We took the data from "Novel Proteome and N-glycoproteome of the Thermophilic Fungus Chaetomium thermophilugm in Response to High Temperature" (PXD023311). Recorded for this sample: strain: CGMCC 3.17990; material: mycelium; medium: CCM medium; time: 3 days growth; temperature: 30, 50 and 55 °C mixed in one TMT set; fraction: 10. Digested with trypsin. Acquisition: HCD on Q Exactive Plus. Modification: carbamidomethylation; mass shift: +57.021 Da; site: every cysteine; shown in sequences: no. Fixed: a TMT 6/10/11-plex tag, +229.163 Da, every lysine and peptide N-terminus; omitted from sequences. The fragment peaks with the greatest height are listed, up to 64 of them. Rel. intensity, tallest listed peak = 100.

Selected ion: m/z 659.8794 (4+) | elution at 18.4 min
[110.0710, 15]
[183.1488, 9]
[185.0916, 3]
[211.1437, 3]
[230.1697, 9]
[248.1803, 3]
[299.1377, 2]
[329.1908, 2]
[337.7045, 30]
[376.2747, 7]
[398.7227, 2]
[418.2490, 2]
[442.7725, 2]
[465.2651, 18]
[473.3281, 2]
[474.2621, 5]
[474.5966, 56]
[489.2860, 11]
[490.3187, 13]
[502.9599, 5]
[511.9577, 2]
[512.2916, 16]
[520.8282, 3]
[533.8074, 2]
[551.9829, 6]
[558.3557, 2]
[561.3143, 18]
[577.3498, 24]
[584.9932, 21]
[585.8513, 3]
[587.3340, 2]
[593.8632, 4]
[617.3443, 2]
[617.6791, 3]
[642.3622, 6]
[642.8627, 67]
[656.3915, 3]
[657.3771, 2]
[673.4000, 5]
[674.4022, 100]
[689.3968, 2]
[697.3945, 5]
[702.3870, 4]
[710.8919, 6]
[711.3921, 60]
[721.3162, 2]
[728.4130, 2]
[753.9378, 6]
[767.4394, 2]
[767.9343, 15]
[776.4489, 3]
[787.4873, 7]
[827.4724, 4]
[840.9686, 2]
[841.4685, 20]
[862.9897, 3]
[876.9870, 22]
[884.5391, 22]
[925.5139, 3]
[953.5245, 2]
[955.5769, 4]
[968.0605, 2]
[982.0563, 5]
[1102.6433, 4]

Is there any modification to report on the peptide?
No.

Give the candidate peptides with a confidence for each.
TSAPPKEDHIFAPLPSNK
Confidence: 99%

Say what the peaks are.
110.0710 (imm H) | 183.1488 (int PL-CO) | 185.0916 (int PS) | 211.1437 (int PL) | 230.1697 (intact tag) | 329.1908 (y4-NH3++) | 337.7045 (y4++) | 376.2747 (y1) | 418.2490 (b2) | 442.7725 (y6++) | 474.5966 (b9+++) | 489.2860 (b3) | 490.3187 (y2) | 512.2916 (b10+++) | 520.8282 (b6++) | 561.3143 (b11+++) | 577.3498 (y3) | 584.9932 (b12+++) | 617.3443 (b13+++) | 617.6791 (b13+++ iso1) | 642.8627 (b8++) | 656.3915 (y4-H2O) | 657.3771 (y4-NH3) | 674.4022 (y4) | 702.3870 (b9-H2O++) | 711.3921 (b9++) | 767.9343 (b10++) | 787.4873 (y5) | 841.4685 (b11++) | 876.9870 (b12++) | 884.5391 (y6) | 925.5139 (b13++) | 955.5769 (y7) | 982.0563 (b14++) | 1102.6433 (y8)

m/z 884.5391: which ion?
The ion observed at m/z 884.5391 is y6. It represents the last 6 residues (PLPSNK), charge 1+.

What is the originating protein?
Nucleoporin NDC1 (NDC1, G0S235, Chaetomium thermophilum), residues 402 to 419.